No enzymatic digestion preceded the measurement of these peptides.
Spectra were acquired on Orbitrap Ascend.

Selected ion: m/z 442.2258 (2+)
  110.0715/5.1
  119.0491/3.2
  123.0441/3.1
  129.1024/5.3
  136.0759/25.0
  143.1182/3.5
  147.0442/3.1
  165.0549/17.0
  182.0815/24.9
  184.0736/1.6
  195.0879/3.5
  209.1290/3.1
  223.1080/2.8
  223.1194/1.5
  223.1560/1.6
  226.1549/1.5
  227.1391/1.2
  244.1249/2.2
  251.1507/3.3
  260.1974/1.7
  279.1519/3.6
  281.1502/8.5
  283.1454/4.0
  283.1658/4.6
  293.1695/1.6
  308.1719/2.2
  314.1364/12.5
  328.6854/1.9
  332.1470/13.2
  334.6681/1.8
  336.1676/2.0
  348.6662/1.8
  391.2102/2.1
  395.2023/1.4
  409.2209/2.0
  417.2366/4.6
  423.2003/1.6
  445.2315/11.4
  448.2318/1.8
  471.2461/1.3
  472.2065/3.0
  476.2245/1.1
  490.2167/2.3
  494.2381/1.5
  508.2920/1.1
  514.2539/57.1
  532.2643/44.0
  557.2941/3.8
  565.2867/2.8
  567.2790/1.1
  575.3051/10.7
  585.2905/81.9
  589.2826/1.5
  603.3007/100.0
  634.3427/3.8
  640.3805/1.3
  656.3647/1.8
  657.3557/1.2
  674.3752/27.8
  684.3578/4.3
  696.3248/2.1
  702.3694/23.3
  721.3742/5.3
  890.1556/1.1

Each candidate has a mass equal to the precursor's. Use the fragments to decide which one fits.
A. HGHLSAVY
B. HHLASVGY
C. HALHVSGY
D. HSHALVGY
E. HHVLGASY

Option A. For the b and y ions, the match counts are 9 for A, 2 for B, 2 for C, 2 for D and 3 for E.

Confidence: very high
Annotated peaks: y1 182.0815 | y2 281.1502 | b2 195.0879 | b3 332.1470 | b4 445.2315 | b4++ 223.1194 | b5 532.2643 | b6 603.3007 | b7 702.3694 | b3-H2O 314.1364 | b5-H2O 514.2539 | b6-H2O 585.2905 | b7-H2O 684.3578 | a4 417.2366 | a6 575.3051 | a7 674.3752 | int HL-CO 223.1560 | int HL 251.1507 | int GHL 308.1719 | int GHLS 395.2023 | int HLSA 409.2209 | H immonium 110.0715 | Y immonium 136.0759